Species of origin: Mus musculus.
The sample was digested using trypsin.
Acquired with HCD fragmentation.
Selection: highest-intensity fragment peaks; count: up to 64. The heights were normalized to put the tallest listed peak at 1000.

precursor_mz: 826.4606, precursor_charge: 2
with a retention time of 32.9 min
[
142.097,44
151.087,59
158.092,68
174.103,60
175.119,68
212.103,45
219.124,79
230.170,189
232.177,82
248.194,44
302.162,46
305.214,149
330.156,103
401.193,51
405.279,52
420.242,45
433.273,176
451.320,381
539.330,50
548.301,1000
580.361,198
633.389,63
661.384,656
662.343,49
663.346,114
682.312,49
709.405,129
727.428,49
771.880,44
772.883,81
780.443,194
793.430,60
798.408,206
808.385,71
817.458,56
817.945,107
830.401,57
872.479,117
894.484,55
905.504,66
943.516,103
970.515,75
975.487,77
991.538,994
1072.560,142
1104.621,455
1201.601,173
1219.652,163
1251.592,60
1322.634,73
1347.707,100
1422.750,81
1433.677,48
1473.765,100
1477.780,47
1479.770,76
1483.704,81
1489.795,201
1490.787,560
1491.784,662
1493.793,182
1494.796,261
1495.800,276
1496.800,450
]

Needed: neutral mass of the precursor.
M = (m/z − 1.00728) × 2 = 1650.907 Da.

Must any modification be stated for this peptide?
Yes, it is modified: a TMTpro tag on the N-terminus and a TMTpro tag on K9.

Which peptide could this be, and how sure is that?
[TMTpro]-QDLPNAEEK[TMTpro] (prob. 99%)

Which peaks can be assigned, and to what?
212.103 -> PN internal | 305.214 -> intact tag | 405.279 -> a1 | 433.273 -> b1 | 451.320 -> y1 | 548.301 -> b2 | 580.361 -> y2 | 633.389 -> a3 | 661.384 -> b3 | 709.405 -> y3 | 780.443 -> y4 | 817.458 -> p-18^2+ | 817.945 -> p-17^2+ | 872.479 -> b5 | 894.484 -> y5 | 943.516 -> b6 | 991.538 -> y6 | 1072.560 -> b7 | 1104.621 -> y7 | 1201.601 -> b8 | 1219.652 -> y8

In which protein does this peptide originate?
Heat shock protein 105 kDa (Hsph1, Q61699), residues 186 to 194.